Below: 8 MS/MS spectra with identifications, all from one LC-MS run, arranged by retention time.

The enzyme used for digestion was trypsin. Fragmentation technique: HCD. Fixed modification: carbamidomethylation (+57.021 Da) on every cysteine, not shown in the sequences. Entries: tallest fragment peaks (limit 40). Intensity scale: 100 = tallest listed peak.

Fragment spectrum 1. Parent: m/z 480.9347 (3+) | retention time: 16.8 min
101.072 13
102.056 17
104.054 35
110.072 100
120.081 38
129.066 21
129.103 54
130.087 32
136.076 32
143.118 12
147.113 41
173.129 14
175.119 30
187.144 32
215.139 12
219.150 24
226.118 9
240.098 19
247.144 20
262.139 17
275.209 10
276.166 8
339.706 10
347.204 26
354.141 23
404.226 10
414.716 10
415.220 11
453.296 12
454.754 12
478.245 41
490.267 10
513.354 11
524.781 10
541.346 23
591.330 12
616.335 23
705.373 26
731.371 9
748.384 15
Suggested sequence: RLTGLHETASIDK
Assignment confidence: 0.99
Runners-up: none
Matched intensity: 42%; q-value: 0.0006
Matched peaks:
102.056 imm. E
110.072 imm. H
129.103 y1-H2O
130.087 y1-NH3
147.113 y1
262.139 y2
339.706 b6^2
404.226 b7^2
454.754 b8^2
490.267 b9^2
513.354 a5
524.781 b10-H2O^2
541.346 b5
616.335 y6-H2O

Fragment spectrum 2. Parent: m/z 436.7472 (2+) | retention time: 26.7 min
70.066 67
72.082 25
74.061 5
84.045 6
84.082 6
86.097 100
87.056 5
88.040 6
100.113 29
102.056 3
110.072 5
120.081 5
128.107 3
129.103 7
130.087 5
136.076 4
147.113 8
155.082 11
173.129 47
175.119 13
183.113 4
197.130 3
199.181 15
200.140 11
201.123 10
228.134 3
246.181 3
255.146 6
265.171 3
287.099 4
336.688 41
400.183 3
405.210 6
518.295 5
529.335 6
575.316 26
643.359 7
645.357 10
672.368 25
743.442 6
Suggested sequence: SIPGLTER
Assignment confidence: 0.99
Runners-up: none
Matched intensity: 66%; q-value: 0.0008
Matched peaks:
70.066 imm. P
74.061 imm. T
84.045 imm. E-H2O
86.097 imm. L/I
102.056 imm. E
155.082 int. PG
173.129 a2
175.119 y1
183.113 b2-H2O
201.123 b2
336.688 y6^2
405.210 y3
518.295 y4
575.316 y5
672.368 y6

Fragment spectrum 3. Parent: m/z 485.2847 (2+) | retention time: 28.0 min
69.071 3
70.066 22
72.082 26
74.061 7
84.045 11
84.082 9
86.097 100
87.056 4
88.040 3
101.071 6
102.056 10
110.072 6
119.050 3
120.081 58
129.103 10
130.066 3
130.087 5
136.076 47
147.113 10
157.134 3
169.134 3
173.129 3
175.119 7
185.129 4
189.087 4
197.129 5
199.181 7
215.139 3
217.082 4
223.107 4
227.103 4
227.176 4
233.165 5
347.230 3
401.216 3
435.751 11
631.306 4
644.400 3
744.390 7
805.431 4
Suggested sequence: VPESPLLSK
Assignment confidence: 0.99
Runners-up: none
Matched intensity: 57%; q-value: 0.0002
Matched peaks:
70.066 imm. P
72.082 imm. V
84.045 imm. E-H2O
84.082 imm. K-NH3
86.097 imm. L/I
102.056 imm. E
129.103 y1-H2O
130.087 y1-NH3
147.113 y1
169.134 a2
189.087 int. ES-CO
197.129 b2
199.181 int. LL-CO
217.082 int. ES
227.103 int. PE
227.176 int. LL
347.230 y3
435.751 y8^2
644.400 y6

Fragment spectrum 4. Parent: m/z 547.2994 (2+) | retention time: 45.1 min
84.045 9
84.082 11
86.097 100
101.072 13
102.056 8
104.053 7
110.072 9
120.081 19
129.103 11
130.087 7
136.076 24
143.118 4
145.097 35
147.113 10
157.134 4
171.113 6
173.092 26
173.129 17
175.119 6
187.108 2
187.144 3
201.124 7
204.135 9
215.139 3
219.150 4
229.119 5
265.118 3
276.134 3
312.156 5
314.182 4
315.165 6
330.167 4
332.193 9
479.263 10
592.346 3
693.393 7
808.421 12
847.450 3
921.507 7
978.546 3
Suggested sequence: TAIDTIFQGK
Assignment confidence: 0.99
Runners-up: none
Matched intensity: 78%; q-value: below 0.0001
Matched peaks:
84.045 imm. Q-NH3
84.082 imm. K-NH3
86.097 imm. L/I
101.072 imm. Q
120.081 imm. F
129.103 y1-H2O
130.087 y1-NH3
145.097 a2
147.113 y1
173.092 b2
187.108 y2-NH3
187.144 int. TI-CO
201.124 int. ID-CO
204.135 y2
215.139 int. TI
229.119 int. ID
276.134 int. FQ
312.156 int. IDT-H2O
314.182 y3-H2O
315.165 y3-NH3
330.167 int. IDT
332.193 y3
479.263 y4
592.346 y5
693.393 y6
808.421 y7
921.507 y8

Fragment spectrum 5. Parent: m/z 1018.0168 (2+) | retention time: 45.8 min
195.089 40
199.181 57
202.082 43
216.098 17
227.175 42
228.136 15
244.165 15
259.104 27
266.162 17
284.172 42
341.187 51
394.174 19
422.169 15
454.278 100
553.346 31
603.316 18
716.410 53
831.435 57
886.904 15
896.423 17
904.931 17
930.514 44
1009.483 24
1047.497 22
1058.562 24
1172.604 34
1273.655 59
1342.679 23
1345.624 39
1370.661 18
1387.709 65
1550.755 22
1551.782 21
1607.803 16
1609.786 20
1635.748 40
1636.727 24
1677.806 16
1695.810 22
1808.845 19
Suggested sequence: LLNSGYNTNQVDYVLGHK
Assignment confidence: 0.99
Runners-up: none
Matched intensity: 71%; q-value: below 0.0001
Matched peaks:
195.089 int. GH
199.181 a2
202.082 int. NS
216.098 int. NT
227.175 b2
228.136 int. LN
259.104 int. NSG
266.162 y2-H2O
284.172 y2
422.169 int. NSGY
454.278 y4
553.346 y5
716.410 y6
831.435 y7
896.423 y16-NH3^2
904.931 y16^2
930.514 y8
1058.562 y9
1172.604 y10
1273.655 y11
1370.661 y12-NH3
1387.709 y12
1550.755 y13
1677.806 b15-NH3
1808.845 y16

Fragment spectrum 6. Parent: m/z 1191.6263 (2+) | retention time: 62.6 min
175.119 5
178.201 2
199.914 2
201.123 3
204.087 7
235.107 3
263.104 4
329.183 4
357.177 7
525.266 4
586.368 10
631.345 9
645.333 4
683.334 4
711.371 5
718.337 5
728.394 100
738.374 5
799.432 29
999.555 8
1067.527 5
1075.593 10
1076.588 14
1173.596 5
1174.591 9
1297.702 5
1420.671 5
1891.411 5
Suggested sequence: LENAAGTVESLANLTVAPPTTQGK
Assignment confidence: 0.90
Runners-up: none
Matched intensity: 66%; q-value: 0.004
Matched peaks:
201.123 int. TV
329.183 a3
357.177 b3
525.266 int. PPTTQ
631.345 y6
711.371 y7-NH3
728.394 y7
738.374 b8-H2O
799.432 y8
999.555 y10
1067.527 b11-H2O
1297.702 y13

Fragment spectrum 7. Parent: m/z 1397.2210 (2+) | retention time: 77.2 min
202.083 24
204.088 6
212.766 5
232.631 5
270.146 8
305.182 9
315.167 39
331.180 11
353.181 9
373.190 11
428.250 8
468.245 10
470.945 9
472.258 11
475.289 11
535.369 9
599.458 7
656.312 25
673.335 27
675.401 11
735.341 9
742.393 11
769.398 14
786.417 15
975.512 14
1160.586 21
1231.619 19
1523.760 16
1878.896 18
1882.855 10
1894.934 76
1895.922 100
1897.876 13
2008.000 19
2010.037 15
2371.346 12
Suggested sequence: SNLIGMGIIPFQYQAGQNADSLGLTGK
Assignment confidence: 0.90
Runners-up: none
Matched intensity: 73%; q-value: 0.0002
Matched peaks:
202.083 b2
305.182 y3
315.167 b3
373.190 int. PFQ
428.250 b4
468.245 b5-NH3
475.289 y5
656.312 b7-NH3
673.335 b7
675.401 y7
735.341 int. PFQYQA
769.398 b8-NH3
786.417 b8
975.512 y10
1160.586 y12
1231.619 y13
1894.934 y18
1895.922 y18 isotope
2008.000 y19

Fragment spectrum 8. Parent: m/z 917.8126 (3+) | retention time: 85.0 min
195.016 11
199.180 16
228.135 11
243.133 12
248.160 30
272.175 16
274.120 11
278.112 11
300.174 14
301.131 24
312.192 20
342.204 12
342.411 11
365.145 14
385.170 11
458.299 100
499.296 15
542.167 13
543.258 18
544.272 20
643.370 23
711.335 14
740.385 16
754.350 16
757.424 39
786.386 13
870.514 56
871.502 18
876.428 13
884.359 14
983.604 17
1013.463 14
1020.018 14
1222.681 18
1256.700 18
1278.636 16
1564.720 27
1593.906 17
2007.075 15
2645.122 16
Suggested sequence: WNLELDGPSPGTEVSWLLNGQPLTK
Assignment confidence: 0.90
Runners-up: none
Matched intensity: 60%; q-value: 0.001
Matched peaks:
228.135 int. NL
243.133 int. LE
248.160 y2
272.175 int. WL-CO
274.120 int. SW
300.174 int. WL
301.131 b2
312.192 int. PLT
458.299 y4
543.258 b4
643.370 y6
740.385 y7-NH3
754.350 b6-NH3
757.424 y7
870.514 y8
983.604 y9
1256.700 y11
1564.720 b15-H2O